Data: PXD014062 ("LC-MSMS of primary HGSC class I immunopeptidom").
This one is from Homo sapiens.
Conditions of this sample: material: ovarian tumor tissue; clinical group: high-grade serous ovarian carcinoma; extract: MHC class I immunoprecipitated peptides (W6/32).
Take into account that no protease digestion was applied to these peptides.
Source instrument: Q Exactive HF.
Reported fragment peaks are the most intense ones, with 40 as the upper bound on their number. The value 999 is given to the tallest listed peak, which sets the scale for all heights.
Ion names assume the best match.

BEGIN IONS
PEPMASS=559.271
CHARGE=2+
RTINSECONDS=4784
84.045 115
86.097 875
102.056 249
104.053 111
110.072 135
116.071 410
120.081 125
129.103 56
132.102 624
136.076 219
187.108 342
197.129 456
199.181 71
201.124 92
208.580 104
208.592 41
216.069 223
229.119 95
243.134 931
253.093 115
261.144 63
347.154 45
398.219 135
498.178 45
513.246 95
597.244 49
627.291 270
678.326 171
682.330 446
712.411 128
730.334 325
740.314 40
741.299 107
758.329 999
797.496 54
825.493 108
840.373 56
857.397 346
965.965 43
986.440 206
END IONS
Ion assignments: y1 132.102, y2 261.144, b3 398.219, b4 513.246, b5 627.291, b6 758.329, b7 857.397, b8 986.440, y2-H2O 243.134, b6-H2O 740.314, b6-NH3 741.299, b7-NH3 840.373, a6 730.334, internal VE-CO 201.124, internal VE 229.119, internal HD 253.093, internal HDNM 498.178, imm E-H2O 84.045, imm L/I 86.097, imm E 102.056, imm M 104.053, imm H 110.072, imm F 120.081
Putative peptide: FLHDNMVEI
Assignment confidence: very high, 99%
Alternative assignments: none
Modifications: none
Formula: C50H76N12O15S
Theoretical neutral mass: 1116.5274 Da
Bonds covered: 6 of 8
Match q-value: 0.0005
Species: Homo sapiens
Observed mass: 1116.527 Da
Order not shown by the fragments: F1-H3